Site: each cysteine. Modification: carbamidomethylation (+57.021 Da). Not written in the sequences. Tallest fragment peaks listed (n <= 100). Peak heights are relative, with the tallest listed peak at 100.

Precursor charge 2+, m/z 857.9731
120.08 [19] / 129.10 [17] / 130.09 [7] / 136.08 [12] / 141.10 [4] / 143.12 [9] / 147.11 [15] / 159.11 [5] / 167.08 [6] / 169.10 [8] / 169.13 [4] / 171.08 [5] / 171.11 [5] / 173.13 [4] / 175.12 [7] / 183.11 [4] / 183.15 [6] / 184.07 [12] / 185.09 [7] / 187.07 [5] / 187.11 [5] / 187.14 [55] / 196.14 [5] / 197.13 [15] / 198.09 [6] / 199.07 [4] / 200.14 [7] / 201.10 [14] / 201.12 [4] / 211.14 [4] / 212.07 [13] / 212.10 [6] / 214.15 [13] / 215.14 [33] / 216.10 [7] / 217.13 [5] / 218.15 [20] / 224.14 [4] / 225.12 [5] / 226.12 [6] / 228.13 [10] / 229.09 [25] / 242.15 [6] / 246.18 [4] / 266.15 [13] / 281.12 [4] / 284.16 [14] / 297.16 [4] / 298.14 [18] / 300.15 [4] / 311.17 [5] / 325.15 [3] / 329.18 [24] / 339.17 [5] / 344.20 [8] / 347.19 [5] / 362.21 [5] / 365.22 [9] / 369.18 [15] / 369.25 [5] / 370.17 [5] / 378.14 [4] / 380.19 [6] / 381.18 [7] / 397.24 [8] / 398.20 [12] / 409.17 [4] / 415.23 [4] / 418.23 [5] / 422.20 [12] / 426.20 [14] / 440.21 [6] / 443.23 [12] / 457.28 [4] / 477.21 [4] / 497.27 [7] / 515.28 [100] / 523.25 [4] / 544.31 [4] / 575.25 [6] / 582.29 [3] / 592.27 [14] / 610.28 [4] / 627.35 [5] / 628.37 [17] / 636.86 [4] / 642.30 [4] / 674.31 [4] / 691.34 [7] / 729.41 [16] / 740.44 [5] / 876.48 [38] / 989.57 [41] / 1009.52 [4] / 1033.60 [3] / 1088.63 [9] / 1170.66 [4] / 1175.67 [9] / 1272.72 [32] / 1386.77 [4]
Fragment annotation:
y1 147.11
y2 218.15
y3 347.19
y4 418.23
y5 515.28
y6 628.37
y7 729.41
y8 876.48
y9 989.57
y10 1088.63
y11 1175.67
y12 1272.72
y12^2 636.86
y13 1386.77
b2 215.14
b3 329.18
b4 443.23
y1-H2O 129.10
y1-NH3 130.09
y2-H2O 200.14
y2-NH3 201.12
y5-H2O 497.27
b2-H2O 197.13
b3-H2O 311.17
b4-NH3 426.20
b5-NH3 523.25
b6-NH3 610.28
a2 187.14
a4 415.23
int(PA-CO) 141.10
int(SV-CO) 159.11
int(PS-H2O) 167.08
int(PA) 169.10
int(LP-CO) 183.15
int(PS) 185.09
int(SV) 187.11
int(NN-CO) 201.10
int(LP) 211.14
int(NP) 212.10
int(LN) 228.13
int(NN) 229.09
int(PSV-H2O) 266.15
int(PSV) 284.16
int(PAE) 298.14
int(IFT-H2O) 344.20
int(IFT) 362.21
int(PAEA) 369.18
int(PSVI) 397.24
int(NPSV) 398.20
int(PSVIF) 544.31
immonium F 120.08
Candidate: TLNNPSVIFTLPAEAK
ID confidence: 0.99
Molecular formula: C78H127N19O24
Mass error: +0.9 ppm
Bond coverage: 14 of 15
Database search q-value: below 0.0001
Source protein: Exported protein (VSAL_I0428, B6ELQ0)
Protein positions: 99-114
Species: Aliivibrio salmonicida
Observed mass: 1713.932 Da
Order not fixed by the main ion series: T1-L2

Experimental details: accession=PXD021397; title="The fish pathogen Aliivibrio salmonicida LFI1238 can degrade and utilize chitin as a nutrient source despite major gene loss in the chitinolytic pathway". Sample organism: Aliivibrio salmonicida LFI1238. Proteolysis: trypsin. Acquisition details: instrument Q Exactive, fragmentation HCD.